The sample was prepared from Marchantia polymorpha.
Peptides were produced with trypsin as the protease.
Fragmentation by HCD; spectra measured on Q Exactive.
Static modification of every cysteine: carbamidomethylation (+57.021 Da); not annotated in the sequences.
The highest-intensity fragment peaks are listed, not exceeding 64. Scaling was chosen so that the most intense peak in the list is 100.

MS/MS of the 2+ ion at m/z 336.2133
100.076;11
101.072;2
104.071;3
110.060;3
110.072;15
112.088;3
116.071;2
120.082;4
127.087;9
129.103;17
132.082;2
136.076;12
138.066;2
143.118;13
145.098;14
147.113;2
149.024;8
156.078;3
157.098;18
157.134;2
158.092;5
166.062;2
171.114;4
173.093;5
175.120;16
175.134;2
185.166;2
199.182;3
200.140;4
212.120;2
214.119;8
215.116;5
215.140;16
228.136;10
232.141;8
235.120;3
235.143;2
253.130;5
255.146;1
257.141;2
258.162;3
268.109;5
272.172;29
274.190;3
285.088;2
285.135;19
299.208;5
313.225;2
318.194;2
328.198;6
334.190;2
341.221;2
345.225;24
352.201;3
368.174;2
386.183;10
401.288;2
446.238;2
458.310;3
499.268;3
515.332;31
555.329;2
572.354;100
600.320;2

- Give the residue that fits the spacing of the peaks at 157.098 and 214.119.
  The difference is 57.021, which corresponds to glycine (G), residue mass 57.021.

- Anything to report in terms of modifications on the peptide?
  None to report.

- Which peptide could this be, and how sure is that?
  VGGIIGR [99%]

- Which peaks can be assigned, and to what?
  112.088 is Imm-R-NH3, 129.103 is a2, 143.118 is internal GI-CO, 157.098 is b2, 158.092 is y1-NH3, 171.114 is internal GI, 175.120 is y1, 214.119 is b3, 215.116 is y2-NH3, 228.136 is internal GGI, 232.141 is y2, 328.198 is y3-NH3, 341.221 is internal GGII, 345.225 is y3, 458.310 is y4, 515.332 is y5, 555.329 is y6-NH3, 572.354 is y6

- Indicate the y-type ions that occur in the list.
  y1, y2, y3, y4, y5 and y6.

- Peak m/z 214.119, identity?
  The peak at m/z 214.119 is the ion b3, which here means the first 3 residues (VGG), charge 1+.

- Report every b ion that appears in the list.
  b2 and b3.